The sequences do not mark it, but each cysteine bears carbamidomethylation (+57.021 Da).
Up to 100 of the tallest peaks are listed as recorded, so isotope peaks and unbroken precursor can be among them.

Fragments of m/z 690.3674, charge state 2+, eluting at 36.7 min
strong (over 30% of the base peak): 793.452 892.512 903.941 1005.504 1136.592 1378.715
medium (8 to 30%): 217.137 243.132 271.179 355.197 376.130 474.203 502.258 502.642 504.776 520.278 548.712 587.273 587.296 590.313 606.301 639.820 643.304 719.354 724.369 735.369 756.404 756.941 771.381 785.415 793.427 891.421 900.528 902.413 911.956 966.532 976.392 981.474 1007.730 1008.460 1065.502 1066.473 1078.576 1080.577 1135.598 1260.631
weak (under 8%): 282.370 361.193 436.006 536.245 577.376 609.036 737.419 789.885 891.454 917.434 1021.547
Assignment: LMGGEVSELVFAK (confidence 99%)
Chemical formula: C62H102N14O19S
Monoisotopic mass: 1378.7166 Da
Precursor mass error: +2.6 ppm
Backbone bonds with an ion: 6 of 12
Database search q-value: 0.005
Neutral mass: 1378.720 Da
Peak identities:
a2	217.137
y5	577.376
b6	587.296
y7	793.452
y8	892.512
y9	1021.547
y10	1078.576
y11	1135.598
y11 M+1	1136.592

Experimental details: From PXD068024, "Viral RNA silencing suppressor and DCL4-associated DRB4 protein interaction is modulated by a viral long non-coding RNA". Species: Nicotiana benthamiana. Recorded for this sample: material: leaf; treatment: TurboID-EYFP-p14 (bait); extract: streptavidin enrichment of biotinylated proteins; dose: 200 µM biotin; time: 40 h post-infiltration plus 6 h biotin; method: timsTOF Pro 2, DDA. The protein sample was treated with trypsin for digestion.